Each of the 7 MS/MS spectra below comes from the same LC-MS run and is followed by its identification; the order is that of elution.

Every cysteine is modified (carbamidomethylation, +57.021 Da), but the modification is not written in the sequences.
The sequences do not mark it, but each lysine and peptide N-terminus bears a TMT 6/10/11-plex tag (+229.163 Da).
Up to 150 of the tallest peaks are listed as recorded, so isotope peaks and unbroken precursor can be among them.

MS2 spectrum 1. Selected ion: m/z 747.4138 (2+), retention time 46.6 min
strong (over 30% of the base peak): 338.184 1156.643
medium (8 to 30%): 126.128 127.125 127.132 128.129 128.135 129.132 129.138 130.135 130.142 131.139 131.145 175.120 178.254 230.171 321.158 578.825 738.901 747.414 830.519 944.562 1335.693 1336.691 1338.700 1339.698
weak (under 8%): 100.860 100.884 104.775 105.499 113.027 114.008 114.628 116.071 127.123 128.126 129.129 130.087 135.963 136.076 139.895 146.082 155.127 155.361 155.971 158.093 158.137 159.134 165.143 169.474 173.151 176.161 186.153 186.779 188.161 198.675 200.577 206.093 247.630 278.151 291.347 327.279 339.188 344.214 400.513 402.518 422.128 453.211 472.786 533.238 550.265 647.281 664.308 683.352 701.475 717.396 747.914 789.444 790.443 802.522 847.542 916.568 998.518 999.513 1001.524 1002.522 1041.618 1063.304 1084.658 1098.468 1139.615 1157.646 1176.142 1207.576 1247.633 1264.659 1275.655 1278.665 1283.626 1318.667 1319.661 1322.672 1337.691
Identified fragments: [(175.120, "y1"), (338.184, "y2"), (453.211, "y3"), (550.265, "y4"), (664.308, "y5"), (344.214, "b1"), (701.475, "b2"), (830.519, "b3"), (944.562, "b4"), (472.786, "b4++"), (1041.618, "b5"), (1156.643, "b6"), (578.825, "b6++"), (158.093, "y1-NH3"), (321.158, "y2-NH3"), (533.238, "y4-NH3"), (647.281, "y5-NH3"), (1139.615, "b6-NH3"), (802.522, "a3"), (916.568, "a4"), (738.901, "parent-NH3++"), (747.414, "parent++"), (136.076, "imm. Y"), (230.171, "tag ion"), (126.128, "reporter"), (127.123, "reporter"), (127.125, "reporter"), (127.132, "reporter"), (128.126, "reporter"), (128.129, "reporter"), (128.135, "reporter"), (129.129, "reporter"), (129.132, "reporter"), (129.138, "reporter"), (130.135, "reporter"), (130.142, "reporter"), (131.139, "reporter"), (131.145, "reporter"), (339.188, "y2 isotope"), (747.914, "parent++ isotope"), (1157.646, "b6 isotope")]
Rank 1: NKENPDYR
Estimated confidence: confident, 99%
Alternatives: none close

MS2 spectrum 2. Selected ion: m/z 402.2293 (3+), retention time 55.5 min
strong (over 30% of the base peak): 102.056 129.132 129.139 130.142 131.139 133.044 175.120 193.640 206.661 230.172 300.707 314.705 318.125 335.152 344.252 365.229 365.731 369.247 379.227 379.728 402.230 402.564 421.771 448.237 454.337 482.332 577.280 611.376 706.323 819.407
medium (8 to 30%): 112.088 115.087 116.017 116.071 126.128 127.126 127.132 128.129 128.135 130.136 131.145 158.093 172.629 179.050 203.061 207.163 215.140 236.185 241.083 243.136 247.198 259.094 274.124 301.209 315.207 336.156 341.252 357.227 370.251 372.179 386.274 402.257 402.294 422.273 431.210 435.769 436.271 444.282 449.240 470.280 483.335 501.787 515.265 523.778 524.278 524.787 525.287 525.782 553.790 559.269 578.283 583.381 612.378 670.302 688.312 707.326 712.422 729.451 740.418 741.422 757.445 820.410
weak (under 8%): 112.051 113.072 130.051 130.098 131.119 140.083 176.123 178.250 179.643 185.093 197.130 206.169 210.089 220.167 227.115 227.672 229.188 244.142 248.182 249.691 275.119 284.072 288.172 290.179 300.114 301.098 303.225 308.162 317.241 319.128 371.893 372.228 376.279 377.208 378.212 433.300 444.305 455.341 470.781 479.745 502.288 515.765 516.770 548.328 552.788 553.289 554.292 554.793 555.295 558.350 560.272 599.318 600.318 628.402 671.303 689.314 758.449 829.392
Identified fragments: [(175.120, "y1"), (335.152, "y2"), (448.237, "y3"), (577.280, "y4"), (706.323, "y5"), (819.407, "y6"), (386.274, "b1"), (193.640, "b1++"), (628.402, "b3"), (314.705, "b3++"), (757.445, "b4"), (379.227, "b4++"), (435.769, "b5++"), (158.093, "y1-NH3"), (318.125, "y2-NH3"), (431.210, "y3-NH3"), (559.269, "y4-H2O"), (688.312, "y5-H2O"), (482.332, "b2-NH3"), (611.376, "b3-NH3"), (740.418, "b4-NH3"), (729.451, "a4"), (402.230, "parent+++"), (215.140, "internal-IE-CO"), (241.083, "internal-EE-H2O"), (243.136, "internal-IE"), (259.094, "internal-EE"), (274.124, "internal-LC"), (372.179, "internal-IEE"), (102.056, "imm. E"), (112.088, "imm. R-NH3"), (133.044, "imm. C(cam)"), (230.172, "tag ion"), (126.128, "reporter"), (127.126, "reporter"), (127.132, "reporter"), (128.129, "reporter"), (128.135, "reporter"), (129.132, "reporter"), (129.139, "reporter"), (130.136, "reporter"), (130.142, "reporter"), (131.139, "reporter"), (131.145, "reporter"), (176.123, "y1 isotope"), (315.207, "b3++ isotope"), (319.128, "y2-NH3 isotope"), (336.156, "y2 isotope"), (379.728, "b4++ isotope"), (402.564, "parent+++ isotope"), (436.271, "b5++ isotope"), (449.240, "y3 isotope"), (483.335, "b2-NH3 isotope"), (560.272, "y4-H2O isotope"), (578.283, "y4 isotope"), (612.378, "b3-NH3 isotope"), (689.314, "y5-H2O isotope"), (707.326, "y5 isotope"), (741.422, "b4-NH3 isotope"), (758.449, "b4 isotope"), (820.410, "y6 isotope")]
Rank 1: RIEELCR
Estimated confidence: confident, 99%
Alternatives: none close

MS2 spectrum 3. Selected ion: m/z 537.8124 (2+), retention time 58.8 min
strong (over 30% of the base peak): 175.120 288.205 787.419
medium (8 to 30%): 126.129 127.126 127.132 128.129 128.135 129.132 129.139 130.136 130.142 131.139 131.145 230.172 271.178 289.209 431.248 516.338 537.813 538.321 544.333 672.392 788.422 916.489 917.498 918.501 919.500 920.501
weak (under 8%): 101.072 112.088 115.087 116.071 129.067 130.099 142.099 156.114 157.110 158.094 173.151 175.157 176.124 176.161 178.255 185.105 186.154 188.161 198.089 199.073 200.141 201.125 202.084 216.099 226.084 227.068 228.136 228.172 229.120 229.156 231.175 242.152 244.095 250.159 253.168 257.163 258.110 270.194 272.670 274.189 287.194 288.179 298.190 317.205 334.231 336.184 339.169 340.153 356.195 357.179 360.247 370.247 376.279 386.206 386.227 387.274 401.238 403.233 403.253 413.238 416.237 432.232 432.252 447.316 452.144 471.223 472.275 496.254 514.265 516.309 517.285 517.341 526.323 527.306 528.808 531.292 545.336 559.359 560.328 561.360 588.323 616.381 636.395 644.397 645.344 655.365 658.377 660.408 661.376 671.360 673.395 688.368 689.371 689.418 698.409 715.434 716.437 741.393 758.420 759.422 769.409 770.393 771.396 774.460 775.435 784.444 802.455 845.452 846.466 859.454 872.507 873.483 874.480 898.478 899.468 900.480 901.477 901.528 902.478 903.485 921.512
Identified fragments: [(175.120, "y1"), (288.205, "y2"), (403.233, "y3"), (531.292, "y4"), (758.420, "y6"), (317.205, "b1"), (431.248, "b2"), (544.333, "b3"), (672.392, "b4"), (787.419, "b5"), (157.110, "y1-H2O"), (158.094, "y1-NH3"), (270.194, "y2-H2O"), (271.178, "y2-NH3"), (386.206, "y3-NH3"), (514.265, "y4-NH3"), (741.393, "y6-NH3"), (413.238, "b2-H2O"), (526.323, "b3-H2O"), (527.306, "b3-NH3"), (655.365, "b4-NH3"), (769.409, "b5-H2O"), (770.393, "b5-NH3"), (403.253, "a2"), (516.338, "a3"), (644.397, "a4"), (759.422, "a5"), (528.808, "parent-H2O++"), (537.813, "parent++"), (200.141, "internal-NL-CO"), (201.125, "internal-DI-CO"), (216.099, "internal-QD-CO"), (228.136, "internal-NL"), (229.120, "internal-DI"), (242.152, "internal-LQ"), (244.095, "internal-QD"), (356.195, "internal-NLQ"), (357.179, "internal-LQD"), (471.223, "internal-NLQD"), (101.072, "imm. Q"), (112.088, "imm. R-NH3"), (230.172, "tag ion"), (126.129, "reporter"), (127.126, "reporter"), (127.132, "reporter"), (128.129, "reporter"), (128.135, "reporter"), (129.132, "reporter"), (129.139, "reporter"), (130.136, "reporter"), (130.142, "reporter"), (131.139, "reporter"), (131.145, "reporter"), (176.124, "y1 isotope"), (231.175, "tag ion isotope"), (289.209, "y2 isotope"), (432.252, "b2 isotope"), (517.341, "a3 isotope"), (545.336, "b3 isotope"), (673.395, "b4 isotope"), (771.396, "b5-NH3 isotope"), (788.422, "b5 isotope")]
Rank 1: SNLQDIR
Estimated confidence: confident, 99%
Alternatives: none close

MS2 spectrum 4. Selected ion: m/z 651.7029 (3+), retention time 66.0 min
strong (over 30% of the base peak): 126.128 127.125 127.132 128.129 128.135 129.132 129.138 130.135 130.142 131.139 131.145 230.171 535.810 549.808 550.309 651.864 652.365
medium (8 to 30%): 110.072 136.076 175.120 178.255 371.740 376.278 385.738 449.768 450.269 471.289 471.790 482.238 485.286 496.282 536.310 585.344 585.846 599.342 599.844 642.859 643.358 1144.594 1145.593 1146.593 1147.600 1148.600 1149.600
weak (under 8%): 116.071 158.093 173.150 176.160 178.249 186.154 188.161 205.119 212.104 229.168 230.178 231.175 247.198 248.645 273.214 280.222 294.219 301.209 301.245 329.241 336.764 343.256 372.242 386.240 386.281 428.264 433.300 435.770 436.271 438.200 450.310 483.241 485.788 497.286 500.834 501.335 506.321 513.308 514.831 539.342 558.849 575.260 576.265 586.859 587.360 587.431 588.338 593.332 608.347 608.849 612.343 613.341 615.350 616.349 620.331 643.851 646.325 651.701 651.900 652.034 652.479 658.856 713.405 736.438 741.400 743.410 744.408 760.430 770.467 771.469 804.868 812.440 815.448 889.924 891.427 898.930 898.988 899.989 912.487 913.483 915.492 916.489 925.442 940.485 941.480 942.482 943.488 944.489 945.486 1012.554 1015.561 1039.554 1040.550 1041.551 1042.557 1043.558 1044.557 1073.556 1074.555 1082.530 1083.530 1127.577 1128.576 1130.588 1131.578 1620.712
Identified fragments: [(175.120, "y1"), (482.238, "y4"), (925.442, "y9"), (587.431, "b1"), (294.219, "b1++"), (386.281, "b3++"), (450.310, "b4++"), (514.831, "b5++"), (586.859, "b7++"), (736.438, "b10++"), (158.093, "y1-NH3"), (506.321, "b5-NH3++"), (651.701, "parent+++"), (136.076, "imm. Y"), (230.171, "tag ion"), (126.128, "reporter"), (127.125, "reporter"), (127.132, "reporter"), (128.129, "reporter"), (128.135, "reporter"), (129.132, "reporter"), (129.138, "reporter"), (130.135, "reporter"), (130.142, "reporter"), (131.139, "reporter"), (131.145, "reporter"), (231.175, "tag ion isotope"), (483.241, "y4 isotope"), (587.360, "b7++ isotope"), (652.034, "parent+++ isotope")]
Rank 1: KLAQESGIADSGYR
Estimated confidence: probable, 90%
Alternatives: none close

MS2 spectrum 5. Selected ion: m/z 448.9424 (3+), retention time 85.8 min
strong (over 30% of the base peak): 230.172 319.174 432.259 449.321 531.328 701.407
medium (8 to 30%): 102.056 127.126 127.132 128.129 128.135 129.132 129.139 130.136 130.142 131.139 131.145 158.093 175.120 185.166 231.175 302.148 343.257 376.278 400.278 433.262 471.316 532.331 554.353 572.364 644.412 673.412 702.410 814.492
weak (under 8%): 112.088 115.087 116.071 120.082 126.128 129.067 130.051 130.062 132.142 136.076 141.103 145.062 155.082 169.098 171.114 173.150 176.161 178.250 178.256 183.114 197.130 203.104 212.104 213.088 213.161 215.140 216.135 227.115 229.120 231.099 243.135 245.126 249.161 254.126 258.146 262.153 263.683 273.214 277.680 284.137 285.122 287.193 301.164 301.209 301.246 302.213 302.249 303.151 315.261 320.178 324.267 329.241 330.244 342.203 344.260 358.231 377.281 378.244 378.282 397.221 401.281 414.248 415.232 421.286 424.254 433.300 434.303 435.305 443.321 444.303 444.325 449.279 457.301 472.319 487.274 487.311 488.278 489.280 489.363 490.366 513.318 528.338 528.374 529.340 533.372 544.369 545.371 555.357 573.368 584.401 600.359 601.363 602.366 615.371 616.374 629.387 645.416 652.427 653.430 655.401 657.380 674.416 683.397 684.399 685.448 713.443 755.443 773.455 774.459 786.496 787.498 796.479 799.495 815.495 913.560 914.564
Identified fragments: [(175.120, "y1"), (262.153, "y2"), (319.174, "y3"), (432.259, "y4"), (531.328, "y5"), (644.412, "y6"), (773.455, "y7"), (343.257, "b1"), (400.278, "b2"), (471.316, "b3"), (572.364, "b4"), (701.407, "b5"), (814.492, "b6"), (913.560, "b7"), (158.093, "y1-NH3"), (245.126, "y2-NH3"), (301.164, "y3-H2O"), (302.148, "y3-NH3"), (414.248, "y4-H2O"), (415.232, "y4-NH3"), (513.318, "y5-H2O"), (755.443, "y7-H2O"), (554.353, "b4-H2O"), (683.397, "b5-H2O"), (796.479, "b6-H2O"), (315.261, "a1"), (443.321, "a3"), (544.369, "a4"), (673.412, "a5"), (786.496, "a6"), (129.067, "internal-GA"), (145.062, "internal-GS"), (171.114, "internal-IG"), (185.166, "internal-IV-CO"), (203.104, "internal-TE-CO"), (213.088, "internal-TE-H2O"), (213.161, "internal-IV"), (215.140, "internal-EI-CO"), (231.099, "internal-TE"), (243.135, "internal-EI"), (258.146, "internal-IGS"), (342.203, "internal-EIV"), (102.056, "imm. E"), (112.088, "imm. R-NH3"), (230.172, "tag ion"), (126.128, "reporter"), (127.126, "reporter"), (127.132, "reporter"), (128.129, "reporter"), (128.135, "reporter"), (129.132, "reporter"), (129.139, "reporter"), (130.136, "reporter"), (130.142, "reporter"), (131.139, "reporter"), (131.145, "reporter"), (132.142, "reporter isotope"), (231.175, "tag ion isotope"), (303.151, "y3-NH3 isotope"), (320.178, "y3 isotope"), (344.260, "b1 isotope"), (401.281, "b2 isotope"), (433.262, "y4 isotope"), (444.325, "a3 isotope"), (472.319, "b3 isotope"), (532.331, "y5 isotope"), (545.371, "a4 isotope"), (555.357, "b4-H2O isotope"), (573.368, "b4 isotope"), (645.416, "y6 isotope"), (674.416, "a5 isotope"), (684.399, "b5-H2O isotope"), (702.410, "b5 isotope"), (774.459, "y7 isotope"), (787.498, "a6 isotope"), (815.495, "b6 isotope"), (914.564, "b7 isotope")]
Rank 1: IGATEIVIGSR
Estimated confidence: confident, 99%
Alternatives: none close

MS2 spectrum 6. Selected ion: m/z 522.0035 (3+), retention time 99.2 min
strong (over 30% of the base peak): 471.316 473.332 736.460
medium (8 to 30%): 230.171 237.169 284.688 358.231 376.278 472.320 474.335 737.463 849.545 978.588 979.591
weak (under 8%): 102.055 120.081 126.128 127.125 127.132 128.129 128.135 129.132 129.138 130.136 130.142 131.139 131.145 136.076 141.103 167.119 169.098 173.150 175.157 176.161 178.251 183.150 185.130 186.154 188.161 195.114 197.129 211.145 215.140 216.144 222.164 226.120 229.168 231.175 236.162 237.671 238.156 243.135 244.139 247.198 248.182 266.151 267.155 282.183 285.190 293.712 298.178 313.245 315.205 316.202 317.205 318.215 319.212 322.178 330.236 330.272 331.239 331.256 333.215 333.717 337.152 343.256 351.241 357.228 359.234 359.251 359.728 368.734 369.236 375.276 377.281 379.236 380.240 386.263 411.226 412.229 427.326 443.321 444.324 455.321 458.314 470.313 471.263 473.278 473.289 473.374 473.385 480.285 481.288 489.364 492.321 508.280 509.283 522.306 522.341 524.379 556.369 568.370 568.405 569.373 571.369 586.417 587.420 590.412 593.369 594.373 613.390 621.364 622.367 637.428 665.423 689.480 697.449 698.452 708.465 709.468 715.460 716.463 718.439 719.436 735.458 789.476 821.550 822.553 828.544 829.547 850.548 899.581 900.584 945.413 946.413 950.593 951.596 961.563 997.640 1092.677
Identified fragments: [(376.278, "y1"), (473.332, "y2"), (237.169, "y2++"), (586.417, "y3"), (293.712, "y3++"), (715.460, "y4"), (828.544, "y5"), (899.581, "y6"), (358.231, "b1"), (471.316, "b2"), (568.370, "b3"), (665.423, "b4"), (736.460, "b5"), (849.545, "b6"), (978.588, "b7"), (359.251, "y1-NH3"), (455.321, "y2-H2O"), (568.405, "y3-H2O"), (697.449, "y4-H2O"), (961.563, "b7-NH3"), (330.236, "a1"), (443.321, "a2"), (637.428, "a4"), (708.465, "a5"), (821.550, "a6"), (950.593, "a7"), (141.103, "internal-PA-CO"), (167.119, "internal-PP-CO"), (169.098, "internal-PA"), (183.150, "internal-LP-CO"), (185.130, "internal-AL"), (195.114, "internal-PP"), (211.145, "internal-LP"), (215.140, "internal-LE-CO"), (243.135, "internal-LE"), (266.151, "internal-PPA"), (282.183, "internal-PAL"), (379.236, "internal-LPPA"), (411.226, "internal-PALE"), (508.280, "internal-PPALE"), (621.364, "internal-PPALEL"), (102.055, "imm. E"), (230.171, "tag ion"), (126.128, "reporter"), (127.125, "reporter"), (127.132, "reporter"), (128.129, "reporter"), (128.135, "reporter"), (129.132, "reporter"), (129.138, "reporter"), (130.136, "reporter"), (130.142, "reporter"), (131.139, "reporter"), (131.145, "reporter"), (216.144, "internal-LE-CO isotope"), (231.175, "tag ion isotope"), (237.671, "y2++ isotope"), (244.139, "internal-LE isotope"), (267.155, "internal-PPA isotope"), (331.239, "a1 isotope"), (359.234, "b1 isotope"), (377.281, "y1 isotope"), (380.240, "internal-LPPA isotope"), (412.229, "internal-PALE isotope"), (444.324, "a2 isotope"), (472.320, "b2 isotope"), (474.335, "y2 isotope"), (509.283, "internal-PPALE isotope"), (569.373, "b3 isotope"), (587.420, "y3 isotope"), (622.367, "internal-PPALEL isotope"), (698.452, "y4-H2O isotope"), (709.468, "a5 isotope"), (716.463, "y4 isotope"), (737.463, "b5 isotope"), (822.553, "a6 isotope"), (829.547, "y5 isotope"), (850.548, "b6 isotope"), (900.584, "y6 isotope"), (951.596, "a7 isotope"), (979.591, "b7 isotope")]
Rank 1: QLPPALELPK
Estimated confidence: confident, 99%
Alternatives: none close

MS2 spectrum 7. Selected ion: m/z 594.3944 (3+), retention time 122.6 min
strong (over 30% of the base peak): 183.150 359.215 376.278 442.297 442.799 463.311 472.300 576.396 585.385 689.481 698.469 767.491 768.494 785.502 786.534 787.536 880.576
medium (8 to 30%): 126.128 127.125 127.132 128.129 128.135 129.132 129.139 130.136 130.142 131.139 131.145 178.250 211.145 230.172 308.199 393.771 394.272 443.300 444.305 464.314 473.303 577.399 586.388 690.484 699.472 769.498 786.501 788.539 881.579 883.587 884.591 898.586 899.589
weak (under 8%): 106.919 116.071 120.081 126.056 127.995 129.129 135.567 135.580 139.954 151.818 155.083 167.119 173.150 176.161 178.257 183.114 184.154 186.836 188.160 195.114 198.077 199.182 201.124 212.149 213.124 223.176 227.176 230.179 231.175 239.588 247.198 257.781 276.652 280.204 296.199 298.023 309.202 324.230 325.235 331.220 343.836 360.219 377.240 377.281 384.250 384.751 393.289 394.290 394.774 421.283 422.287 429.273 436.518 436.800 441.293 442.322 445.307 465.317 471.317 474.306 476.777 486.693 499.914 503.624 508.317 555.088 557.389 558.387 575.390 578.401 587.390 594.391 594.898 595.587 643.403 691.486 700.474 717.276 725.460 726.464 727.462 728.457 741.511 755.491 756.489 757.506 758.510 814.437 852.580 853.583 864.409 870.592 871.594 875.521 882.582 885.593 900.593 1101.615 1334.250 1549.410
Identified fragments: [(376.278, "y1"), (463.311, "y2"), (576.396, "y3"), (689.481, "y4"), (786.534, "y5"), (393.771, "y5++"), (883.587, "y6"), (442.297, "y6++"), (359.215, "b1"), (472.300, "b2"), (585.385, "b3"), (698.469, "b4"), (785.502, "b5"), (898.586, "b6"), (558.387, "y3-H2O"), (767.491, "b5-H2O"), (880.576, "b6-H2O"), (331.220, "a1"), (557.389, "a3"), (757.506, "a5"), (870.592, "a6"), (594.391, "parent+++"), (167.119, "internal-PP-CO"), (183.114, "internal-LS-H2O"), (183.150, "internal-LP-CO"), (195.114, "internal-PP"), (199.182, "internal-II-CO"), (201.124, "internal-LS"), (211.145, "internal-LP"), (227.176, "internal-II"), (308.199, "internal-LPP"), (324.230, "internal-PLI"), (421.283, "internal-LPPL"), (508.317, "internal-PPLIS"), (230.172, "tag ion"), (126.128, "reporter"), (127.125, "reporter"), (127.132, "reporter"), (128.129, "reporter"), (128.135, "reporter"), (129.129, "reporter"), (129.132, "reporter"), (129.139, "reporter"), (130.136, "reporter"), (130.142, "reporter"), (131.139, "reporter"), (131.145, "reporter"), (184.154, "internal-LP-CO isotope"), (212.149, "internal-LP isotope"), (231.175, "tag ion isotope"), (309.202, "internal-LPP isotope"), (325.235, "internal-PLI isotope"), (360.219, "b1 isotope"), (377.281, "y1 isotope"), (394.272, "y5++ isotope"), (394.774, "y5++ 2nd isotope"), (422.287, "internal-LPPL isotope"), (442.799, "y6++ isotope"), (443.300, "y6++ 2nd isotope"), (464.314, "y2 isotope"), (465.317, "y2 2nd isotope"), (473.303, "b2 isotope"), (474.306, "b2 2nd isotope"), (577.399, "y3 isotope"), (578.401, "y3 2nd isotope"), (586.388, "b3 isotope"), (587.390, "b3 2nd isotope"), (690.484, "y4 isotope"), (691.486, "y4 2nd isotope"), (699.472, "b4 isotope"), (700.474, "b4 2nd isotope"), (758.510, "a5 isotope"), (768.494, "b5-H2O isotope"), (769.498, "b5-H2O 2nd isotope"), (786.501, "b5 isotope"), (787.536, "y5 isotope"), (788.539, "y5 2nd isotope"), (871.594, "a6 isotope"), (881.579, "b6-H2O isotope"), (882.582, "b6-H2O 2nd isotope"), (884.591, "y6 isotope"), (885.593, "y6 2nd isotope"), (899.589, "b6 isotope"), (900.593, "b6 2nd isotope")]
Rank 1: EIILSLPPLISK
Estimated confidence: confident, 99%
Alternatives: none close

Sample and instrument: Derived from Desulfitobacterium hafniense DCB-2. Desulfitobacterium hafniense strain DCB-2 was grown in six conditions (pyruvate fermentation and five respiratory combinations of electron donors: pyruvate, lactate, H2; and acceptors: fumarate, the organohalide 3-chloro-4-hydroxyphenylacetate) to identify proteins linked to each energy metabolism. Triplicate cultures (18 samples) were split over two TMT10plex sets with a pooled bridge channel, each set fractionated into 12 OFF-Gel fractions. The digestion used trypsin. The instrument was Orbitrap Fusion Lumos, and the fragmentation method was HCD.